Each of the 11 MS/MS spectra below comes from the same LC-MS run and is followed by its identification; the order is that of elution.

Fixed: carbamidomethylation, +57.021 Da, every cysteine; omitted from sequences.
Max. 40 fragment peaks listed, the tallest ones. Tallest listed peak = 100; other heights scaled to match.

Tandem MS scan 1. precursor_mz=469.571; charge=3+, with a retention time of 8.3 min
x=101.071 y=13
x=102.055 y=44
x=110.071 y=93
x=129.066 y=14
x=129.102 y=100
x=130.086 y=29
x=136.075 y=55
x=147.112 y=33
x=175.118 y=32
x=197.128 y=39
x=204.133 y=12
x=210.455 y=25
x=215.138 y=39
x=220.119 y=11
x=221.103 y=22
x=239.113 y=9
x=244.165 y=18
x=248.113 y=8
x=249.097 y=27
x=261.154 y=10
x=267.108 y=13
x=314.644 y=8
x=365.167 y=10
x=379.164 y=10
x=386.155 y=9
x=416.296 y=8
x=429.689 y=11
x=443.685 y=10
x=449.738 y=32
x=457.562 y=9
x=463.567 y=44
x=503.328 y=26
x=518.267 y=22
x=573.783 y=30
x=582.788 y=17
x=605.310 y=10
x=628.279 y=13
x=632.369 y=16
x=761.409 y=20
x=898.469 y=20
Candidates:
- EIEHHEESIKR, probability 99%
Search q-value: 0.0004 | Source protein: ATP synthase F1 subunit epsilon (LOC116298165, A0A6P8I3I4) | Location: 94-104 | Stretches of unproven order: E1-I2, I9-K10
Explained peaks:
- y1, 175.118
- y3, 416.296
- y4, 503.328
- y5, 632.369
- y6, 761.409
- y7, 898.469
- y7 2+, 449.738
- y8 2+, 518.267
- y9 2+, 582.788
- y9-H2O 2+, 573.783
- b5-H2O, 628.279
- b5-H2O 2+, 314.644
- b6-H2O 2+, 379.164
- b7-H2O 2+, 443.685
- a1, 102.055
- a2, 215.138
- precursor-H2O 3+, 463.567
- int EH-CO, 239.113
- int EH-H2O, 249.097
- int EH, 267.108
- Imm-H, 110.071

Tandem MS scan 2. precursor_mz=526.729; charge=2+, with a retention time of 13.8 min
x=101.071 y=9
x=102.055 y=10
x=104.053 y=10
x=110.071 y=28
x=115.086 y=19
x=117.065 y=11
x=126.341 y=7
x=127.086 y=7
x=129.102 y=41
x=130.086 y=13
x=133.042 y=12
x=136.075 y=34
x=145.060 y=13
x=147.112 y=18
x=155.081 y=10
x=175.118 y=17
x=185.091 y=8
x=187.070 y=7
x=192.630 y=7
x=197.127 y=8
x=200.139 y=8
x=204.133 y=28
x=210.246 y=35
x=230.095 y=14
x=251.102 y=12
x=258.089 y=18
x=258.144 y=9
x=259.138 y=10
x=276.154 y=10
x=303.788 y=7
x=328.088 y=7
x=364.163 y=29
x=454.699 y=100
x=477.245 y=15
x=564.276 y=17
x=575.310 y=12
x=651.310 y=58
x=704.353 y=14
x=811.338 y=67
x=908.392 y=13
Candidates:
- SGPCSSLCGK, probability 99%
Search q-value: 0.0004 | Source protein: A disintegrin and metalloproteinase with thrombospondin motifs 16-like (LOC116307800, A0A6P8J221) | Location: 1004-1013 | Stretches of unproven order: S1-G2
Explained peaks:
- y1, 147.112
- y2, 204.133
- y3, 364.163
- y4, 477.245
- y5, 564.276
- y6, 651.310
- y7, 811.338
- y8, 908.392
- y8 2+, 454.699
- b2, 145.060
- y1-H2O, 129.102
- y1-NH3, 130.086
- a2, 117.065
- int GP-CO, 127.086
- int GP, 155.081
- int PC-CO, 230.095
- int PC, 258.089
- Imm-C(cam), 133.042

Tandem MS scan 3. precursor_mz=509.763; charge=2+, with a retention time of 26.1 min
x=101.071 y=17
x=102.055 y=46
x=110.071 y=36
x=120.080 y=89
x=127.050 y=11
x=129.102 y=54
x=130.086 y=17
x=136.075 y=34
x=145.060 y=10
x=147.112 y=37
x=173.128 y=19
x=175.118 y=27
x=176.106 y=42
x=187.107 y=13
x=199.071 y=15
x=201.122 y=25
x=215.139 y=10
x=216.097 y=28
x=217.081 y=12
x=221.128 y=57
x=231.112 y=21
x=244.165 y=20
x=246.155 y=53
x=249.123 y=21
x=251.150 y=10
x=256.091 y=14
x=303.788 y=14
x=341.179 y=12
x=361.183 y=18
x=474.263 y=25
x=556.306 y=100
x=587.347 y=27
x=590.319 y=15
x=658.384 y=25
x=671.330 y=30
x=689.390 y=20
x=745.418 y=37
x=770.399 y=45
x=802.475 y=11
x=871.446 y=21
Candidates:
- GSESAILDAR, probability 99%
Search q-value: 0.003 | Source protein: Hemicentin-1-like (LOC116295559, A0A6P8I2Y8) | Stretches of unproven order: G1-S2
Explained peaks:
- y1, 175.118
- y2, 246.155
- y3, 361.183
- y4, 474.263
- y5, 587.347
- y6, 658.384
- y7, 745.418
- b2, 145.060
- b2-H2O, 127.050
- b3-H2O, 256.091
- Imm-E, 102.055

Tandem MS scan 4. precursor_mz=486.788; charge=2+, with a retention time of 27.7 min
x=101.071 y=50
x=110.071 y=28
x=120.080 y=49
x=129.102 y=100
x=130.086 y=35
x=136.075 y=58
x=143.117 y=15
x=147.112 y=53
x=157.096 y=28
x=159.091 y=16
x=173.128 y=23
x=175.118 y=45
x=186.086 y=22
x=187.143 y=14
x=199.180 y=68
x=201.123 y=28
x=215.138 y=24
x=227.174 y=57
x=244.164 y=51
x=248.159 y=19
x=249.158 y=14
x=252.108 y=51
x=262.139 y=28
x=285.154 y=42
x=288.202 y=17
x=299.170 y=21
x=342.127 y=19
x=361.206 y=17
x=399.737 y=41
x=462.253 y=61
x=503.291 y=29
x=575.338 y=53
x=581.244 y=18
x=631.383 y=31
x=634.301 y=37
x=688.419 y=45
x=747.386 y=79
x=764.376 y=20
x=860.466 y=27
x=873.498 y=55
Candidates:
- VGQIITVDK, probability 99%
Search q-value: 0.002 | Source protein: VPS35 endosomal protein sorting factor-like isoform X1 (LOC116291162, A0A6P8HEJ2) | Location: 32-40 | Stretches of unproven order: none
Explained peaks:
- y1, 147.112
- y2, 262.139
- y3, 361.206
- y4, 462.253
- y5, 575.338
- y6, 688.419
- y8, 873.498
- b2, 157.096
- b3, 285.154
- y1-NH3, 130.086
- y7-H2O 2+, 399.737
- a2, 129.102
- int GQI, 299.170
- Imm-Q, 101.071

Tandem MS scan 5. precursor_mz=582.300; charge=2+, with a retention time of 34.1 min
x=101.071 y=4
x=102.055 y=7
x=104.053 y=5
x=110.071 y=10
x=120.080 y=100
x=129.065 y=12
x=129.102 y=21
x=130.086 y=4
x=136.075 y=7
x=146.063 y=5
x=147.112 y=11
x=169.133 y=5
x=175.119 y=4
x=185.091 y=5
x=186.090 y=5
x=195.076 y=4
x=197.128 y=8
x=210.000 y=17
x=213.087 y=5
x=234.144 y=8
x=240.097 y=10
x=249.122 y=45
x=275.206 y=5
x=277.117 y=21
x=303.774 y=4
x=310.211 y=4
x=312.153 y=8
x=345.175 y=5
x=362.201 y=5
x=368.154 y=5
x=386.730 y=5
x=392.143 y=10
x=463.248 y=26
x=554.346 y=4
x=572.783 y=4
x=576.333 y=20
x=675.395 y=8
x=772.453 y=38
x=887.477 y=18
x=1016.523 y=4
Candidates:
- FEDPVLTQSK, probability 99%
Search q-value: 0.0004 | Source protein: Uncharacterized protein LOC116290940 isoform X2 (LOC116290940, A0A6P8HMQ2) | Location: 110-119 | Stretches of unproven order: none
Explained peaks:
- y1, 147.112
- y2, 234.144
- y3, 362.201
- y4, 463.248
- y5, 576.333
- y6, 675.395
- y7, 772.453
- y7 2+, 386.730
- y8, 887.477
- y9, 1016.523
- b2, 277.117
- b3, 392.143
- y1-H2O, 129.102
- y1-NH3, 130.086
- y3-NH3, 345.175
- a2, 249.122
- int PV-CO, 169.133
- int DP-CO, 185.091
- int PV, 197.128
- int DP, 213.087
- int PVL, 310.211
- int DPV, 312.153
- Imm-Q, 101.071
- Imm-E, 102.055
- Imm-F, 120.080

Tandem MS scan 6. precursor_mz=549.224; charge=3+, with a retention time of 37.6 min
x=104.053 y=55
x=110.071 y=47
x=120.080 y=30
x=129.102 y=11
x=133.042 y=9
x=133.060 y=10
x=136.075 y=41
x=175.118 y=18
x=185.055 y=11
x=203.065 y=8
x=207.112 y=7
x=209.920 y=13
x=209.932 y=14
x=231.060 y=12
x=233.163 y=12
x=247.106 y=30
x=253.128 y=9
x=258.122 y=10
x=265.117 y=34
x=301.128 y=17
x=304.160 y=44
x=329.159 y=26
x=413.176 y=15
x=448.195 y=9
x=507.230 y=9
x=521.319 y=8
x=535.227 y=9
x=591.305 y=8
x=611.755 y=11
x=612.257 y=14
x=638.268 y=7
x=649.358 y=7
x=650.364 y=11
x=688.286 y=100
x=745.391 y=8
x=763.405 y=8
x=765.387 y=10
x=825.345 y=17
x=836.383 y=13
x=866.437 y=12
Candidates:
- EYMSFYHPGDDER, probability 90%
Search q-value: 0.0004 | Source protein: Reticulocalbin-2-like (LOC116288785, A0A6P8HFX3) | Location: 240-252 | Stretches of unproven order: E1-M3, S4-Y6, P8-D11
Explained peaks:
- y1, 175.118
- y2, 304.160
- y6, 688.286
- y7, 825.345
- y7 2+, 413.176
- y10 2+, 611.755
- a2, 265.117
- int DD-CO, 203.065
- int DD, 231.060
- int YH, 301.128
- int FYH, 448.195
- int SFYH, 535.227
- Imm-M, 104.053
- Imm-H, 110.071
- Imm-F, 120.080
- Imm-Y, 136.075
- y10 2+ iso1, 612.257

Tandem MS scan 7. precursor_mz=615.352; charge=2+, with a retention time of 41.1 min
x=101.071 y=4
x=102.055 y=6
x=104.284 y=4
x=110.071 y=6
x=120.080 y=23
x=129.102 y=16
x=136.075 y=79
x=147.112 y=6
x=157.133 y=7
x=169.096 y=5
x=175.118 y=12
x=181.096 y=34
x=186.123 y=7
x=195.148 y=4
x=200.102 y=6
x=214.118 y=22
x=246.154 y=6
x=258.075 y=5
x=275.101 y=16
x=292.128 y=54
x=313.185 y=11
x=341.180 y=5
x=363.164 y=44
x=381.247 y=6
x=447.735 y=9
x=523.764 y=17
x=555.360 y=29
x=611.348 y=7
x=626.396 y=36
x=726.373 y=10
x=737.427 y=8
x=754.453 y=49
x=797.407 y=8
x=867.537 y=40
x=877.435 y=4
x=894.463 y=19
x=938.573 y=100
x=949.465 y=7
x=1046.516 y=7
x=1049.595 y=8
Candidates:
- YQALQAPLVAR, probability 99%
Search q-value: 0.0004 | Source protein: Spectrin alpha chain, non-erythrocytic 1-like (LOC116308157, A0A6P8J9G7) | Location: 769-779 | Stretches of unproven order: Y1-Q2, P7-V9
Explained peaks:
- y1, 175.118
- y2, 246.154
- y5, 555.360
- y6, 626.396
- y7, 754.453
- y8, 867.537
- y9, 938.573
- b2, 292.128
- b3, 363.164
- y7-NH3, 737.427
- b2-NH3, 275.101
- int AP, 169.096
- int QA, 200.102
- int QAL, 313.185
- int APLV, 381.247
- Imm-Q, 101.071
- Imm-Y, 136.075

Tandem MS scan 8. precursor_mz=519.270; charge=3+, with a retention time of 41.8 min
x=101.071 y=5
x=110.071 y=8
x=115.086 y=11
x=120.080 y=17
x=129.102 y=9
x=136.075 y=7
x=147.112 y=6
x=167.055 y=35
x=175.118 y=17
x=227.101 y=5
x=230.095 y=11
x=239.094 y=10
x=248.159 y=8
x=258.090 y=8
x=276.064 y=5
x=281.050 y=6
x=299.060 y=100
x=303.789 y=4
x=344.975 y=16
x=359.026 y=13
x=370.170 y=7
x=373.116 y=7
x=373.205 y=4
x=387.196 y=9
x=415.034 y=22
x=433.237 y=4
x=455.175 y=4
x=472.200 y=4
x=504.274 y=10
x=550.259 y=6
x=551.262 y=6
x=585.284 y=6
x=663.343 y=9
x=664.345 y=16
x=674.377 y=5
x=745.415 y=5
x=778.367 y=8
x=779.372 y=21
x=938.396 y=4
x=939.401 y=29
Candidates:
- QIDDLPEAGIASQAK, probability 90%
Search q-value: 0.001 | Source protein: Uncharacterized protein LOC116287130 isoform X1 (LOC116287130, A0A6P8HAV6) | Location: 112-126 | Stretches of unproven order: Q1-D4, P6-E7, G9-I10, S12-A14
Explained peaks:
- y1, 147.112
- y4, 433.237
- y5, 504.274
- y7, 674.377
- y8, 745.415
- b4, 472.200
- b5, 585.284
- y1-H2O, 129.102
- b4-NH3, 455.175
- a1, 101.071

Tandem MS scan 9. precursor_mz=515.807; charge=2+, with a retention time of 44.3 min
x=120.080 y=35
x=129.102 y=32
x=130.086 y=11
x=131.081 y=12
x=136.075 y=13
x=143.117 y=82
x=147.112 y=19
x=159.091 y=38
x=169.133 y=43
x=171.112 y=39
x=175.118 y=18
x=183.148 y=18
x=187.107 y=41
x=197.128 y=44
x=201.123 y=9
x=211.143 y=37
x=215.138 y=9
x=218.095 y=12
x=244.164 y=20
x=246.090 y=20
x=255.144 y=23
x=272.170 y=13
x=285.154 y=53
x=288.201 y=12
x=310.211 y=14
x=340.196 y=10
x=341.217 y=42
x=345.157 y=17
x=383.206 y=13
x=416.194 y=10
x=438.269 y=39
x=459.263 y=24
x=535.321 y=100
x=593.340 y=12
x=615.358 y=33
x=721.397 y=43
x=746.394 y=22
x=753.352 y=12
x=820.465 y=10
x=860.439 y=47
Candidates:
- LPVWPPPPK, probability 99%
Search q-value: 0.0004 | Source protein: Titin-like isoform X3 (LOC116288075, A0A6P8HDK5) | Location: 14901-14909 | Stretches of unproven order: none
Explained peaks:
- y1, 147.112
- y2, 244.164
- y3, 341.217
- y4, 438.269
- y5, 535.321
- y6, 721.397
- y7, 820.465
- y8 2+, 459.263
- b2, 211.143
- b3, 310.211
- b5, 593.340
- y1-H2O, 129.102
- y1-NH3, 130.086
- a2, 183.148
- int PVW, 383.206
- Imm-W, 159.091

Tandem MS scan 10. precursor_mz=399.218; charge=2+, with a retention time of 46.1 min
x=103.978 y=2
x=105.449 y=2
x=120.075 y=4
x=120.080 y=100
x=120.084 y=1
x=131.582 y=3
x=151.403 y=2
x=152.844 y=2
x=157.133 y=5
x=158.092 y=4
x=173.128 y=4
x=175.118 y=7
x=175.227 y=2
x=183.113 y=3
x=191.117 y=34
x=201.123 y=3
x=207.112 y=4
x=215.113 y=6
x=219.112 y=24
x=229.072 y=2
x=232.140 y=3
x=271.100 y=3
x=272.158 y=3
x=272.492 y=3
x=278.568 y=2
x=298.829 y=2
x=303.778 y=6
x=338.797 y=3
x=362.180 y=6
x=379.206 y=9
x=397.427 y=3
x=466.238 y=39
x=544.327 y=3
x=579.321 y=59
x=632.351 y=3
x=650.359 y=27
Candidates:
- FALSFGR, probability 99%
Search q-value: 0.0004 | Source protein: EGF and laminin G domain-containing protein-like (LOC116295432, A0A6P8HRT5) | Location: 88-94 | Stretches of unproven order: none
Explained peaks:
- y1, 175.118
- y2, 232.140
- y3, 379.206
- y4, 466.238
- y5, 579.321
- y6, 650.359
- b2, 219.112
- y1-NH3, 158.092
- y2-NH3, 215.113
- y3-NH3, 362.180
- y6-H2O, 632.351
- a2, 191.117
- int LS-CO, 173.128
- int LS-H2O, 183.113
- int LS, 201.123
- int ALS, 272.158
- Imm-F, 120.080

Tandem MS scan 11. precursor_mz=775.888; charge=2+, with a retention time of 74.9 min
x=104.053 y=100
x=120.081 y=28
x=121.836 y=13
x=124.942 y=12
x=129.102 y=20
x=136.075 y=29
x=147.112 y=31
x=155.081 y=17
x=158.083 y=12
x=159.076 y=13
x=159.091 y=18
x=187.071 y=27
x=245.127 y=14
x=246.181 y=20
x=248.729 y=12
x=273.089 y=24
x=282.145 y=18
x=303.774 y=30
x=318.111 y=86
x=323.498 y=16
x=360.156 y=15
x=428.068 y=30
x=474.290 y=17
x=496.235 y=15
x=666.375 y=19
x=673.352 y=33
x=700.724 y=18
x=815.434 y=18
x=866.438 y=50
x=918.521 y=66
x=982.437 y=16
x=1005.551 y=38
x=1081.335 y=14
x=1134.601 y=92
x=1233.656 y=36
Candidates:
- DAMVESPFSILDVK, probability 99%
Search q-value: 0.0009 | Source protein: Uncharacterized protein LOC116294035 (LOC116294035, A0A6P8HQN2) | Location: 331-344 | Stretches of unproven order: D1-A2, P7-I10, L11-D12
Explained peaks:
- y1, 147.112
- y2, 246.181
- y4, 474.290
- y8, 918.521
- y9, 1005.551
- y10, 1134.601
- y11, 1233.656
- b2, 187.071
- b3, 318.111
- y1-H2O, 129.102
- a2, 159.076
- int PF, 245.127
- int MVE, 360.156
- int PFSILD, 673.352
- Imm-M, 104.053
- Imm-F, 120.081

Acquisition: Species sampled: Actinia fragacea. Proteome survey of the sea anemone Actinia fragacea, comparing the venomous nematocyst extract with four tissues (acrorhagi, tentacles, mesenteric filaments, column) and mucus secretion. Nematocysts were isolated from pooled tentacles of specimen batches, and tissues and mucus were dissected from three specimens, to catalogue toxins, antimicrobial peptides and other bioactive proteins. Conditions of this sample: extract: SDT buffer protein extract, trypsin digest. Enzyme: trypsin. Instrument: Q Exactive HF, HCD.